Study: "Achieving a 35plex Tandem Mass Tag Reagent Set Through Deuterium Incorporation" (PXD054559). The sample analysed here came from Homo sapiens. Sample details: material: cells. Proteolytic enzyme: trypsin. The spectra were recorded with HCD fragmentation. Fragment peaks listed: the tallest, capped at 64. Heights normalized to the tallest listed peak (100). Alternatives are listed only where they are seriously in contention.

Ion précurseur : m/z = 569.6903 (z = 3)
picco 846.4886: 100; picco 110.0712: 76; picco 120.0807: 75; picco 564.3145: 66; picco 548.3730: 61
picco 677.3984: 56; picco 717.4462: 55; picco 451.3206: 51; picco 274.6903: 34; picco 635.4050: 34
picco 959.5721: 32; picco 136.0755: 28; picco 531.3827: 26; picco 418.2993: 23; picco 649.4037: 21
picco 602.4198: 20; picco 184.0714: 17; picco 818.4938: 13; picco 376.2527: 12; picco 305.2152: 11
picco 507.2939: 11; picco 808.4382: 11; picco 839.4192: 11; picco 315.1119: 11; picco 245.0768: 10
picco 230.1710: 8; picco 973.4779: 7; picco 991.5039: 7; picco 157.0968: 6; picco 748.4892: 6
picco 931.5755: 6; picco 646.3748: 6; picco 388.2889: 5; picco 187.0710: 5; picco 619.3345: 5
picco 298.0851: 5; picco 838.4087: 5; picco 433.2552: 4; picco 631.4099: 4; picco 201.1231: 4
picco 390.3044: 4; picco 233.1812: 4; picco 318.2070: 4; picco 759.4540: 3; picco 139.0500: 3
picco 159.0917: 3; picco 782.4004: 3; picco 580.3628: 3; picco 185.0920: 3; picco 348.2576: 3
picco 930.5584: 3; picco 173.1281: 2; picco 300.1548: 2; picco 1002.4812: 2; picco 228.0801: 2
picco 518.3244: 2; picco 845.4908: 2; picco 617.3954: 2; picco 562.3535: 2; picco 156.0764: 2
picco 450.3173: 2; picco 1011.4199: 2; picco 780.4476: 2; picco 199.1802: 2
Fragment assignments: 451.3206 y(1); 548.3730 y(2); 274.6903 y(2)++; 635.4050 y(3); 318.2070 y(3)++; 748.4892 y(4); 418.2993 b(1); 531.3827 b(2); 602.4198 b(3); 717.4462 b(4); 846.4886 b(5); 959.5721 b(6); 617.3954 y(3)-H2O; 390.3044 a(1); 818.4938 a(5); 931.5755 a(6); 157.0968 internal SP-CO; 173.1281 internal IS-CO; 185.0920 internal SP; 187.0710 internal AD; 201.1231 internal IS; 245.0768 internal DE; 300.1548 internal LAD; 305.2152 tag ion
Putative peptide: [TMTpro]-LLADELISPK[TMTpro] - very strong
Source protein: Phosphorylase b kinase regulatory subunit beta (PHKB, Q93100); Position in protein: 453-462; Precursor neutral mass: 1706.049 Da; Order not fixed by the main ion series: none